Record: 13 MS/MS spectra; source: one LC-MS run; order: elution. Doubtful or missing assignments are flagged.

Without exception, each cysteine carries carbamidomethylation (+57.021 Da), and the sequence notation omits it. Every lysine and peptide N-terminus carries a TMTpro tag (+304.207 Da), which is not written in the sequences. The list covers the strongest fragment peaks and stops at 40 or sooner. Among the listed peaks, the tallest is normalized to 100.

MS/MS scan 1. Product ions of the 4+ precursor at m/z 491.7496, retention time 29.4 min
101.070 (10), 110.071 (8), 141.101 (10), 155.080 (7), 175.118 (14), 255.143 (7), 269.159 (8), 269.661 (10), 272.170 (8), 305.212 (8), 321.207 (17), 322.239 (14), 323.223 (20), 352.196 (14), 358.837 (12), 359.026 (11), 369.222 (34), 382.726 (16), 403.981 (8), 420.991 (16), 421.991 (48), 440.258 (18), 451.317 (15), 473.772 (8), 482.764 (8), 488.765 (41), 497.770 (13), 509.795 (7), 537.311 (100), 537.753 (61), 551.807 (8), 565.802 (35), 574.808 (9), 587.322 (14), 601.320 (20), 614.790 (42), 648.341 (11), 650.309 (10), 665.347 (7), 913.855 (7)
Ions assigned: 175.118 -> y1 +R | 272.170 -> y2 +P | 369.222 -> y3 +P | 440.258 -> y4 +A | 537.311 -> y5 +P | 269.159 -> y5^2 | 537.753 -> b6^2 | 358.837 -> b6^3 | 614.790 -> b8^2 +PG | 650.309 -> b9^2 +A | 255.143 -> y2-NH3 | 352.196 -> y3-NH3 | 648.341 -> y6-NH3 | 382.726 -> b4-H3PO4^2 | 488.765 -> b6-H3PO4^2 | 565.802 -> b8-H3PO4^2 | 601.320 -> b9-H3PO4^2 | 665.347 -> b10-H3PO4^2 | 155.080 -> int PG | 101.070 -> imm. Q | 110.071 -> imm. H | 305.212 -> cleaved tag
Best hit: RPHS[Phospho]PDPGAQPAPPR, 95%

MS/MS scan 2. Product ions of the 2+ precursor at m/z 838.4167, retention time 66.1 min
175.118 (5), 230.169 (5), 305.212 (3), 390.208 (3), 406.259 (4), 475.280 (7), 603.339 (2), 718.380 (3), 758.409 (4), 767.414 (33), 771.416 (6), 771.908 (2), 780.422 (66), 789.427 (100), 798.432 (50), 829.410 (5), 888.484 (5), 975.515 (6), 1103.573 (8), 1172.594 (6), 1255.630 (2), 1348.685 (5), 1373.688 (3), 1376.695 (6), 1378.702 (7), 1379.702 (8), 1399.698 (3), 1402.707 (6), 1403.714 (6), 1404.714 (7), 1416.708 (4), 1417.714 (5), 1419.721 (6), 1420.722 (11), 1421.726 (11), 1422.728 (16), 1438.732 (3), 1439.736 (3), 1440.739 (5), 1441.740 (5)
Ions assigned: 175.118 -> y1 +R | 390.208 -> y3 +SQ | 718.380 -> y6 +NTL | 888.484 -> y8 +GL | 975.515 -> y9 +S | 1103.573 -> y10 +Q | 406.259 -> b1 +T | 1172.594 -> y11-H3PO4 | 475.280 -> b2-H3PO4 | 603.339 -> b3-H3PO4 | 789.427 -> prec-H3PO4^2 | 829.410 -> prec-H2O^2 | 305.212 -> cleaved tag
Best hit: TS[Phospho]QSGLNTLSQR, 98%

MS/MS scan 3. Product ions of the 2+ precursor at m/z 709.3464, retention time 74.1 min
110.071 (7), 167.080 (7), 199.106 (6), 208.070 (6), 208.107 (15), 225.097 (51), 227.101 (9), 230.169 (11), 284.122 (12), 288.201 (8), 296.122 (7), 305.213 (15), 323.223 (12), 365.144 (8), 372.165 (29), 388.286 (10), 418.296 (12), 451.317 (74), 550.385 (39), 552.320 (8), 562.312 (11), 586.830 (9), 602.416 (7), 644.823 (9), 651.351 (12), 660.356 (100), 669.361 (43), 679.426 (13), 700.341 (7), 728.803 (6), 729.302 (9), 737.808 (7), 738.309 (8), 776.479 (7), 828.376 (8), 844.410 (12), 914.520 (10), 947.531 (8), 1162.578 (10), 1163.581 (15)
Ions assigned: 418.296 -> b1 +I | 602.416 -> b3 +LA | 947.531 -> b6 +TED | 552.320 -> b7^2 +R | 586.830 -> b8-H3PO4^2 | 660.356 -> prec-H3PO4^2 | 700.341 -> prec-H2O^2 | 305.213 -> cleaved tag
Best hit: ILATEDRS[Phospho]E, 60%

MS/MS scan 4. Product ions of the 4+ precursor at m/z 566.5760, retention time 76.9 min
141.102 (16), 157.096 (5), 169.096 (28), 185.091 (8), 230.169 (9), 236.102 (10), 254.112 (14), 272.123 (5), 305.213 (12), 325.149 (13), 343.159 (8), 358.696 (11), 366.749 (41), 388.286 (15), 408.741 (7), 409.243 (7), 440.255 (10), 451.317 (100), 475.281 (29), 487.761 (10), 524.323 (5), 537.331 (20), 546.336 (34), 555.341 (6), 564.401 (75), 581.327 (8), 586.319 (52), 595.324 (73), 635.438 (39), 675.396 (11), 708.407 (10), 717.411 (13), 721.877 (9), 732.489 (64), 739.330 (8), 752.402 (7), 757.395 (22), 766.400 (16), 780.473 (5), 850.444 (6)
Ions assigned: 451.317 -> y1 +K | 564.401 -> y2 +L | 635.438 -> y3 +A | 732.489 -> y4 +P | 366.749 -> y4^2 | 595.324 -> b5^2 | 766.400 -> b9^2 | 850.444 -> b11^2 +PA | 475.281 -> b2-H3PO4 | 739.330 -> b4-H2O | 546.336 -> b5-H3PO4^2 | 586.319 -> b5-H2O^2 | 721.877 -> b8-H2O^2 | 717.411 -> b9-H3PO4^2 | 757.395 -> b9-H2O^2 | 141.102 -> int AP-CO | 157.096 -> int PS-CO | 169.096 -> int AP | 185.091 -> int PS | 254.112 -> int PSS-H2O | 272.123 -> int PSS | 343.159 -> int PSSA | 305.213 -> cleaved tag
Best hit: TS[Phospho]PSKPSSAPALK, 80% or T[Phospho]SPSKPSSAPALK, 20%
The peaks do not settle the modification site.

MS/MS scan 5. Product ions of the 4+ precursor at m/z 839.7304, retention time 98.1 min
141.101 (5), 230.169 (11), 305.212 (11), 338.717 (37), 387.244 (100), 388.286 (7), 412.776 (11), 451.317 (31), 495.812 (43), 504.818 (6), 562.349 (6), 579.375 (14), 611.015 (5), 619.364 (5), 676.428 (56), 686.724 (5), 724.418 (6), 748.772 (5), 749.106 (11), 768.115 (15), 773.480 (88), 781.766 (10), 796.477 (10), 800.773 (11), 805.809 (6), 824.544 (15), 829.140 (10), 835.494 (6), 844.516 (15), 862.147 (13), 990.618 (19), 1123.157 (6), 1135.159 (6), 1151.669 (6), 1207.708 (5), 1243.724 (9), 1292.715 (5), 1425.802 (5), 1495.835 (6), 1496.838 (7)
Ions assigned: 451.317 -> y1 +K | 579.375 -> y2 +Q | 676.428 -> y3 +P | 338.717 -> y3^2 | 773.480 -> y4 +P | 387.244 -> y4^2 | 844.516 -> y5 +A | 724.418 -> y15^3 | 824.544 -> b2 +SK | 412.776 -> b2^2 | 562.349 -> y2-NH3 | 990.618 -> b4-H3PO4 | 495.812 -> b4-H3PO4^2 | 1207.708 -> b15-H3PO4^2 | 305.212 -> cleaved tag
Best hit: SKPS[Phospho]PPKDQVLGDGIAPPQK, 85%

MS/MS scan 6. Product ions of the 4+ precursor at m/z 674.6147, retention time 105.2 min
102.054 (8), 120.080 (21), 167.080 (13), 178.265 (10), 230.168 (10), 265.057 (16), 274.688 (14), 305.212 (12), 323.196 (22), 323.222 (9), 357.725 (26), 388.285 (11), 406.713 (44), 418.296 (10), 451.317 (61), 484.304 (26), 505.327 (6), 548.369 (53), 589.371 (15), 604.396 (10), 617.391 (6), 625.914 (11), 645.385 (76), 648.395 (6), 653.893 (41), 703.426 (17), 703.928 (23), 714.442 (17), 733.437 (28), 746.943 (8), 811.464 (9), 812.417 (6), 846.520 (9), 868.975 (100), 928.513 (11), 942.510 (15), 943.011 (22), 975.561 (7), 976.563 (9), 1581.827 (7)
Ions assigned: 451.317 -> y1 +K | 548.369 -> y2 +P | 274.688 -> y2^2 | 812.417 -> y4 +PS[Phospho] | 406.713 -> y4^2 | 484.304 -> b3^2 +ETK | 589.371 -> b5^2 +PI | 653.893 -> b6^2 +E | 703.426 -> b7^2 +V | 746.943 -> b8^2 +S | 811.464 -> b9^2 +E | 868.975 -> b10^2 +D | 942.510 -> b11^2 +F | 617.391 -> y3-H3PO4 | 714.442 -> y4-H3PO4 | 357.725 -> y4-H3PO4^2 | 645.385 -> b6-NH3^2 | 265.057 -> int PS[Phospho] | 102.054 -> imm. E | 120.080 -> imm. F | 305.212 -> cleaved tag | 703.928 -> b7^2+i | 943.011 -> b11^2+i
Best hit: ETKPIEVSEDFPS[Phospho]PK, 99%

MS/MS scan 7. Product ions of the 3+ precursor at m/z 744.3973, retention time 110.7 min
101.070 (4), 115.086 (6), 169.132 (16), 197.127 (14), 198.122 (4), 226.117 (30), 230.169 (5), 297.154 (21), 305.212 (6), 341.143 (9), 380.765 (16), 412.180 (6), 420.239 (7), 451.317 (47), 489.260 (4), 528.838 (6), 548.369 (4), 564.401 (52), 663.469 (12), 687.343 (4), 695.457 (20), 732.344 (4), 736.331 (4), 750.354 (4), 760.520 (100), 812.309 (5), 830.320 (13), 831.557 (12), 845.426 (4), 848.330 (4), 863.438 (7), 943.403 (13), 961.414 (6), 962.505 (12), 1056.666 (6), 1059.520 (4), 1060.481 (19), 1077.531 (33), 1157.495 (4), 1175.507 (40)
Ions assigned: 451.317 -> y1 +K | 564.401 -> y2 +I | 663.469 -> y3 +V | 760.520 -> y4 +P | 380.765 -> y4^2 | 831.557 -> y5 +A | 1056.666 -> y7 +PQ | 528.838 -> y7^2 | 420.239 -> b1 +D | 848.330 -> b5 | 961.414 -> b6 +L | 1060.481 -> b7 +V | 1175.507 -> b8 +D | 489.260 -> b2-H3PO4 | 750.354 -> b5-H3PO4 | 830.320 -> b5-H2O | 863.438 -> b6-H3PO4 | 943.403 -> b6-H2O | 962.505 -> b7-H3PO4 | 1077.531 -> b8-H3PO4 | 1157.495 -> b8-H2O | 169.132 -> int PV-CO | 197.127 -> int PV | 198.122 -> int PQ-CO | 226.117 -> int PQ | 297.154 -> int PQA | 341.143 -> int DPQ | 412.180 -> int DPQA | 101.070 -> imm. Q | 305.212 -> cleaved tag
Best hit: DS[Phospho]SSSLVDPQAPVIK, 65% or DSS[Phospho]SSLVDPQAPVIK, 25% or DSSS[Phospho]SLVDPQAPVIK, 10%
The peaks do not settle the modification site.

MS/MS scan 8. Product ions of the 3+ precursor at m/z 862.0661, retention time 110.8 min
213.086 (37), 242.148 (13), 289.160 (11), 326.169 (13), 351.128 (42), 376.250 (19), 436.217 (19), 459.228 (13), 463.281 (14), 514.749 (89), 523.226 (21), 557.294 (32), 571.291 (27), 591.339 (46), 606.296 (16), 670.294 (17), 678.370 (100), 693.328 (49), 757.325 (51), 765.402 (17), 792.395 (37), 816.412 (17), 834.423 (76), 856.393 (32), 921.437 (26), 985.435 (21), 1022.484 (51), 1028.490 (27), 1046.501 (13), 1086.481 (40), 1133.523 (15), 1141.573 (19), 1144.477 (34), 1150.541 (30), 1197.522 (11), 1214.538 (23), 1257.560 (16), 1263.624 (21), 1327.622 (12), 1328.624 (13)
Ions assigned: 289.160 -> y3 +GGR | 523.226 -> y5 +SM[Oxidation] | 670.294 -> y6 +F | 757.325 -> y7 +S | 856.393 -> y8 +V | 985.435 -> y9 +E | 1086.481 -> y10 +T | 1214.538 -> y11 +Q | 1327.622 -> y12 +L | 376.250 -> b1 +A | 463.281 -> b2 +S | 591.339 -> b3 +Q | 678.370 -> b4 +S | 765.402 -> b5 +S | 1144.477 -> b8 +S[Phospho]PD | 1257.560 -> b9 +I | 459.228 -> y5-CH4SO | 606.296 -> y6-CH4SO | 693.328 -> y7-CH4SO | 792.395 -> y8-CH4SO | 921.437 -> y9-CH4SO | 1022.484 -> y10-CH4SO | 1150.541 -> y11-CH4SO | 1197.522 -> y11-NH3 | 1263.624 -> y12-CH4SO | 834.423 -> b6-H3PO4 | 1046.501 -> b8-H3PO4 | 213.086 -> int PD | 242.148 -> int LQ | 326.169 -> int PDI | 1328.624 -> y12+i
Best hit: ASQSSS[Phospho]PDILQTEVSFSM[Oxidation]GGR, 98%

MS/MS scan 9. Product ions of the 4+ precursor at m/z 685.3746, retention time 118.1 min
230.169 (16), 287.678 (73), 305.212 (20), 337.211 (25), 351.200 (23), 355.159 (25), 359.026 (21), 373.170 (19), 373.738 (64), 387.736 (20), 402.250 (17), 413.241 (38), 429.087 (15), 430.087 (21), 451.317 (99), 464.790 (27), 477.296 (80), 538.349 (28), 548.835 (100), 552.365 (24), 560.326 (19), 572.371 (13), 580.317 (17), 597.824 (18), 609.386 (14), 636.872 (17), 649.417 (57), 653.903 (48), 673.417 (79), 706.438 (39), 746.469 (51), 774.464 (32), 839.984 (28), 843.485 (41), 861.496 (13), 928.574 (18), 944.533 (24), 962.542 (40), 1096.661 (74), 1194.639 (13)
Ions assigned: 451.317 -> y1 +K | 552.365 -> y2 +T | 649.417 -> y3 +P | 746.469 -> y4 +P | 373.738 -> y4^2 | 1194.639 -> y8 | 597.824 -> y8^2 | 477.296 -> b2 +TA | 673.417 -> b4 +PV | 774.464 -> b5 +T | 861.496 -> b6 +S | 962.542 -> b7 +T | 928.574 -> y6-H3PO4 | 464.790 -> y6-H3PO4^2 | 1096.661 -> y8-H3PO4 | 548.835 -> y8-H3PO4^2 | 653.903 -> y10-H3PO4^2 | 839.984 -> y14-H3PO4^2 | 843.485 -> b6-H2O | 944.533 -> b7-H2O | 373.170 -> int STPS | 305.212 -> cleaved tag
Best hit: TAPVTSTPSSTPIPALS[Phospho]PPTK, 95%

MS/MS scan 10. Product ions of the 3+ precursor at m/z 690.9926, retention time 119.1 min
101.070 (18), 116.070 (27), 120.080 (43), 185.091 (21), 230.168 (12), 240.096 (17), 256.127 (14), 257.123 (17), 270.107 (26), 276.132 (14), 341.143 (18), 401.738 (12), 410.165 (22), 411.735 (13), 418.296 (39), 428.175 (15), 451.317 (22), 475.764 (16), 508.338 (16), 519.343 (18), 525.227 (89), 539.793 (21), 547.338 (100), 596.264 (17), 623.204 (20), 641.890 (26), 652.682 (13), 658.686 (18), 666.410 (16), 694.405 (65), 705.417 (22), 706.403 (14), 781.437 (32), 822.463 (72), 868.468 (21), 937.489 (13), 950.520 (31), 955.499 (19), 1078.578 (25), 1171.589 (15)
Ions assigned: 116.070 -> y1 +P | 623.204 -> y6 | 418.296 -> b1 +L | 547.338 -> b2 +E | 694.405 -> b3 +F | 822.463 -> b4 +Q | 950.520 -> b5 +Q | 1078.578 -> b6 +Q | 185.091 -> y2-H3PO4 | 256.127 -> y3-H3PO4 | 428.175 -> y5-H3PO4 | 525.227 -> y6-H3PO4 | 596.264 -> y7-H3PO4 | 519.343 -> a2 | 666.410 -> a3 | 257.123 -> int QQ | 270.107 -> int PGD | 276.132 -> int FQ | 341.143 -> int APGD | 101.070 -> imm. Q | 120.080 -> imm. F
Best hit: LEFQQQLGEAPGDAS[Phospho]P, 95%

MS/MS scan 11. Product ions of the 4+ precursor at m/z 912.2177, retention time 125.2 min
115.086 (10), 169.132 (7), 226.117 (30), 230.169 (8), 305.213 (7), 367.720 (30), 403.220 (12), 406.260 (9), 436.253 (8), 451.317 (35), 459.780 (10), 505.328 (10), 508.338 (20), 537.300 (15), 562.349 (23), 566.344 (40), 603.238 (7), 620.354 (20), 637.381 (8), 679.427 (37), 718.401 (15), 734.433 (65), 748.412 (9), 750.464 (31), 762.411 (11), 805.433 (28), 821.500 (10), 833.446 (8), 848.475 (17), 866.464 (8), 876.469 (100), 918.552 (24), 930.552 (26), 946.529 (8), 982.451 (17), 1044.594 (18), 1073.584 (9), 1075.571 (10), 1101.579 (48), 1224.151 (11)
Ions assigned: 451.317 -> y1 +K | 566.344 -> y2 +D | 679.427 -> y3 +L | 750.464 -> y4 +A | 821.500 -> y5 +A | 918.552 -> y6 +P | 459.780 -> y6^2 | 406.260 -> b1 +T | 505.328 -> b2 +V | 620.354 -> b3 +D | 748.412 -> b4 +Q | 805.433 -> b5 +G | 876.469 -> b6 +A | 1101.579 -> b8 +PQ | 1044.594 -> y8-H3PO4 | 1224.151 -> y22-H3PO4^2 | 848.475 -> a6 | 1073.584 -> a8 | 226.117 -> int PQ | 436.253 -> int QPPL | 537.300 -> int PPLGAT | 305.213 -> cleaved tag
Best hit: TVDQGAPQPPLGATPQALEQEAGS[Phospho]PAALDK, 85%

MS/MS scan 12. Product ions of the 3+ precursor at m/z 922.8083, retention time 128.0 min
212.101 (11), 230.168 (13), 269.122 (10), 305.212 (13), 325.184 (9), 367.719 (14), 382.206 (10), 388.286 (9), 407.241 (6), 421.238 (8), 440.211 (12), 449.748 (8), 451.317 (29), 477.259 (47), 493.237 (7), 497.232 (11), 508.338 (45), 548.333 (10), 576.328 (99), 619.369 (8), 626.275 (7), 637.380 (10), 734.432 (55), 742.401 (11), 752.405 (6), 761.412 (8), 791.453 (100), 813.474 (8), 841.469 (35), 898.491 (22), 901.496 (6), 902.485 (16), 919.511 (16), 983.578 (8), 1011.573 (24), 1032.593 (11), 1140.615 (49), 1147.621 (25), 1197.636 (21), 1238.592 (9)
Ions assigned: 451.317 -> y1 +K | 508.338 -> y2 +G | 637.380 -> y3 +E | 734.432 -> y4 +P | 367.719 -> y4^2 | 791.453 -> y5 +G | 919.511 -> y6 +Q | 1032.593 -> y7 +L | 1147.621 -> y8 +D | 477.259 -> b2 +GD | 576.328 -> b3 +V | 1238.592 -> b9 | 619.369 -> y3-H2O | 901.496 -> y6-H2O | 902.485 -> y6-NH3 | 742.401 -> b5-H3PO4 | 841.469 -> b6-H3PO4 | 898.491 -> b7-H3PO4 | 1011.573 -> b8-H3PO4 | 1140.615 -> b9-H3PO4 | 1197.636 -> b10-H3PO4 | 548.333 -> a3 | 212.101 -> int PN | 269.122 -> int GPN | 325.184 -> int PNI | 382.206 -> int GPNI | 440.211 -> int PNID | 305.212 -> cleaved tag
Best hit: GDVPS[Phospho]VGLEGPNIDLQGPEGK, 98%

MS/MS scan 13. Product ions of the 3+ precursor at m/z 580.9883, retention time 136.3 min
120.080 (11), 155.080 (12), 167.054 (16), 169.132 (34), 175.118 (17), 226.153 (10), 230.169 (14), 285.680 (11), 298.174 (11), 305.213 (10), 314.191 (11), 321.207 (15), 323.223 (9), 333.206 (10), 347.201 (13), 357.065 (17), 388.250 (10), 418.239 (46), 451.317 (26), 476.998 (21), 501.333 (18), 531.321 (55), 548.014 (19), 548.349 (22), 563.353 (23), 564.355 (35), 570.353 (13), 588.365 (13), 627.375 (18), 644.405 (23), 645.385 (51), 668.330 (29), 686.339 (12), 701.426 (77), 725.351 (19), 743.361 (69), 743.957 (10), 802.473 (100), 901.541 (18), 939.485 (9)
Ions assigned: 175.118 -> y1 +R | 347.201 -> y3 +TA | 418.239 -> y4 +A | 531.321 -> y5 +L | 644.405 -> y6 +L | 701.426 -> y7 +G | 802.473 -> y8 +T | 901.541 -> y9 +V | 686.339 -> b3 +T[Phospho]LS | 743.361 -> b4 +G | 939.485 -> b6 +PV | 627.375 -> y6-NH3 | 314.191 -> y6-NH3^2 | 501.333 -> b2-H3PO4 | 588.365 -> b3-H3PO4 | 668.330 -> b3-H2O | 645.385 -> b4-H3PO4 | 725.351 -> b4-H2O | 155.080 -> int GP | 298.174 -> int PVT | 305.213 -> cleaved tag
Best hit: T[Phospho]LSGPVTGLLATAR, 98%

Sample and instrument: Recorded for this sample: fraction: 6. Protease: trypsin. Fragmentation = HCD.